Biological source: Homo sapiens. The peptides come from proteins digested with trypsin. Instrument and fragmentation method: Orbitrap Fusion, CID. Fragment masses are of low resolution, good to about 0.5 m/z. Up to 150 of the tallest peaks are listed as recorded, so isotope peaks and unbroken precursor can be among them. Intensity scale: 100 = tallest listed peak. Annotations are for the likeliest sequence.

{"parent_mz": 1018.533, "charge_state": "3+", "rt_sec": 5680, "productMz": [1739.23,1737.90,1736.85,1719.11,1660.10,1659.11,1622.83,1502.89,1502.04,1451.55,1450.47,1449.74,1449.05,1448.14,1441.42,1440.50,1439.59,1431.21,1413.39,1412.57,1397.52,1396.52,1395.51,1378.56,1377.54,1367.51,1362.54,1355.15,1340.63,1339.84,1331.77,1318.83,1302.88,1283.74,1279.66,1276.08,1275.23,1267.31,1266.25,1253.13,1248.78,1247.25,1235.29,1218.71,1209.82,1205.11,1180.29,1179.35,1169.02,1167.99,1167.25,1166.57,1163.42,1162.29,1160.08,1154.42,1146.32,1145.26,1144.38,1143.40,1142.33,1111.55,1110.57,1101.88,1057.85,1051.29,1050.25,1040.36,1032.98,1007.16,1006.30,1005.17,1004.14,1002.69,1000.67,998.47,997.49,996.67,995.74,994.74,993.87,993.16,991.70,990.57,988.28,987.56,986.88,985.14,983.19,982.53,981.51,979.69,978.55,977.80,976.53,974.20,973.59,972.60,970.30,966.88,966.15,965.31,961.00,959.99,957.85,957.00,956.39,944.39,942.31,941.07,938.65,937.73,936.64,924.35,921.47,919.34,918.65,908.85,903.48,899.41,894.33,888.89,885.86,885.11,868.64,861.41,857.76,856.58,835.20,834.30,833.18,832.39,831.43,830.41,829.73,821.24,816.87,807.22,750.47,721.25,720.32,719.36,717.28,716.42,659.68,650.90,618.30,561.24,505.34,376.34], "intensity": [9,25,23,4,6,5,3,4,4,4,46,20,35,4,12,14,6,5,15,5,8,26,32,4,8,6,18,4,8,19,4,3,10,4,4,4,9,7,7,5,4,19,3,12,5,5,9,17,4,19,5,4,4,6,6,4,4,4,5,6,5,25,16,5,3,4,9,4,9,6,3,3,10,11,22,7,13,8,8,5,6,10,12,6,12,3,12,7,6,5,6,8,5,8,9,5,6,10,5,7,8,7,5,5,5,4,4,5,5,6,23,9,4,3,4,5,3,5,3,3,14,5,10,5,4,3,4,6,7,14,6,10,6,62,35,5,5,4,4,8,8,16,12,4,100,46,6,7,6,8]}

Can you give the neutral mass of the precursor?
3052.577 Da, calculated as (m/z − 1.00728) × 3.

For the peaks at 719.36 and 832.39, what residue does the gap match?
The gap amounts to 113.03; the matching residue is leucine or isoleucine (L/I) at residue mass 113.08.

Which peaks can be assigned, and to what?
618.30 (y3); 719.36 (y4); 832.39 (y5); 659.68 (y7²⁺); 830.41 (y10²⁺); 894.33 (y11²⁺); 1002.69 (y13²⁺); 1110.57 (y15²⁺); 1247.25 (y17²⁺); 1362.54 (y19²⁺); 561.24 (b3); 834.30 (b5); 1179.35 (b8); 1395.51 (b10); 1111.55 (b15²⁺); 1167.99 (b16²⁺); 1218.71 (b17²⁺); 1275.23 (b18²⁺); 1339.84 (b19²⁺); 1377.54 (b10-H2O); 720.32 (y4 13C); 835.20 (b5 13C); 1180.29 (b8 13C); 1378.56 (b10-H2O 13C); 1396.52 (b10 13C)

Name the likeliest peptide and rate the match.
[TMT6plex]-TTEC[Carbamidomethyl]ISEESEPEDQK[TMT6plex]LTLEK[TMT6plex]
Probability correct: 0.99

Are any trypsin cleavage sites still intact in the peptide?
1 (after K15).